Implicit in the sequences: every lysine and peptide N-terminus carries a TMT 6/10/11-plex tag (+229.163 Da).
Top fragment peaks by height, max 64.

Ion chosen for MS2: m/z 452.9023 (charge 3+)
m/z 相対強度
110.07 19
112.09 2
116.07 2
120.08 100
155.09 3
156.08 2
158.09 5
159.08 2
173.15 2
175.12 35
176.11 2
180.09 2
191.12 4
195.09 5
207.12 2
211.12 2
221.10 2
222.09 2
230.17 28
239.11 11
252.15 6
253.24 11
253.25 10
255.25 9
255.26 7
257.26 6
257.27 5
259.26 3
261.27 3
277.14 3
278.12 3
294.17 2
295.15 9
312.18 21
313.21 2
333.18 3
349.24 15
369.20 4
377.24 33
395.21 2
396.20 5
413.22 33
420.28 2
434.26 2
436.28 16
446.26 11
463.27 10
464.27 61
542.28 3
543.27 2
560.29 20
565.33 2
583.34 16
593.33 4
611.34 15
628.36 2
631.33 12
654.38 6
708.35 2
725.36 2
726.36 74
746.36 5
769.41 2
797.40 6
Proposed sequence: FSFDAFTHR
Match confidence: high, 99%
Modifications: only the fixed ones; Chemical formula: C61[13C]4H90N15[15N]O16; Intensity explained: 82%; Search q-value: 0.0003; Species: Pisum sativum; Order taken from the database: none
Peak assignments:
110.07 imm H
112.09 imm R-NH3
120.08 imm F
158.09 y1-NH3
175.12 y1
207.12 y3^2
211.12 int(TH-CO)
221.10 int(TH-H2O)
230.17 cleaved tag
239.11 int(TH)
294.17 y2-H2O
295.15 y2-NH3
312.18 y2
349.24 a1
377.24 b1
395.21 y3-H2O
396.20 y3-NH3
413.22 y3
436.28 a2
446.26 b2-H2O
464.27 b2
542.28 y4-H2O
543.27 y4-NH3
560.29 y4
583.34 a3
593.33 b3-H2O
611.34 b3
631.33 y5
708.35 b4-H2O
726.36 b4
746.36 y6
769.41 a5
797.40 b5

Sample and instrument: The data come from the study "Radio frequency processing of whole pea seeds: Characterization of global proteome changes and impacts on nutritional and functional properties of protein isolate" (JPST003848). The specimen is from Lathyrus oleraceus subsp. oleraceus. Sample conditions: material: seed protein isolate. Proteins were cut into peptides with trypsin. Acquired on Q Exactive.